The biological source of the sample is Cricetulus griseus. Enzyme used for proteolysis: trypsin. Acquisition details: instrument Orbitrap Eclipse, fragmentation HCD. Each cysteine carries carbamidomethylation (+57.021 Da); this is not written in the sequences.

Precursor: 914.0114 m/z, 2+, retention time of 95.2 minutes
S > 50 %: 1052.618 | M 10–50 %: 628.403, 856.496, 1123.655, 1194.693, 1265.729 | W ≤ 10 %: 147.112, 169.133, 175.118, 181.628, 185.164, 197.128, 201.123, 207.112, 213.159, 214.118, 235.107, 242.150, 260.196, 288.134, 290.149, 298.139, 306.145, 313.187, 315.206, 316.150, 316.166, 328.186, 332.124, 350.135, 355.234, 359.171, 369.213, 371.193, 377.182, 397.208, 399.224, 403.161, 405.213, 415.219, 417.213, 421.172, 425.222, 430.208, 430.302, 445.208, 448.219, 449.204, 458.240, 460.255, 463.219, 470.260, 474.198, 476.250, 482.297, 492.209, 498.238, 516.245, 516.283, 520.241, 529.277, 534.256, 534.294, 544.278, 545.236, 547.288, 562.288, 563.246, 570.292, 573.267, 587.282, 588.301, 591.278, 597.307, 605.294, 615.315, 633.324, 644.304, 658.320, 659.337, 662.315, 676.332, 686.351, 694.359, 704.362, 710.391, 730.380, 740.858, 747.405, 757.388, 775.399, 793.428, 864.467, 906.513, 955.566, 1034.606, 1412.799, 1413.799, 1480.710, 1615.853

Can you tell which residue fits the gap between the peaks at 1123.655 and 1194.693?
The residue matching the gap of 71.038 is alanine (A), residue mass 71.037.

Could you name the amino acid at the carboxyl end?
Lysine, symbol K.

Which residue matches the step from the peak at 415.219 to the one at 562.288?
Gap: 147.069 | Match: phenylalanine (F) | Residue mass: 147.068

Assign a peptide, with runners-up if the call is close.
#1 VLDSFAAAPVPMPTAVLK - confident, 99%

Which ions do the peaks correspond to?
147.112 -> y(1), 169.133 -> internal PV-CO, 185.164 -> a(2), 197.128 -> internal PV, 207.112 -> internal SF-CO, 213.159 -> b(2), 214.118 -> internal AAA, 235.107 -> internal SF, 260.196 -> y(2), 288.134 -> internal SFA-H2O, 290.149 -> internal FAA, 298.139 -> internal LDS-H2O, 306.145 -> internal SFA, 316.150 -> internal LDS, 328.186 -> b(3), 332.124 -> internal DSF-H2O, 350.135 -> internal DSF, 369.213 -> internal PTAV, 377.182 -> internal SFAA, 397.208 -> b(4)-H2O, 415.219 -> b(4), 421.172 -> internal DSFA, 425.222 -> internal PVPM, 430.302 -> y(4), 463.219 -> internal LDSF, 482.297 -> internal PTAVL, 498.238 -> internal PMPTA, 534.294 -> a(5), 544.278 -> b(5)-H2O, 562.288 -> b(5), 597.307 -> internal PMPTAV, 615.315 -> b(6)-H2O, 628.403 -> y(6), 633.324 -> b(6), 686.351 -> b(7)-H2O, 704.362 -> b(7), 747.405 -> a(8), 757.388 -> b(8)-H2O, 775.399 -> b(8), 856.496 -> y(8), 864.467 -> y(17)++, 955.566 -> y(9), 1034.606 -> y(10)-H2O, 1052.618 -> y(10), 1123.655 -> y(11), 1194.693 -> y(12), 1265.729 -> y(13), 1412.799 -> y(14), 1413.799 -> y(14) isotope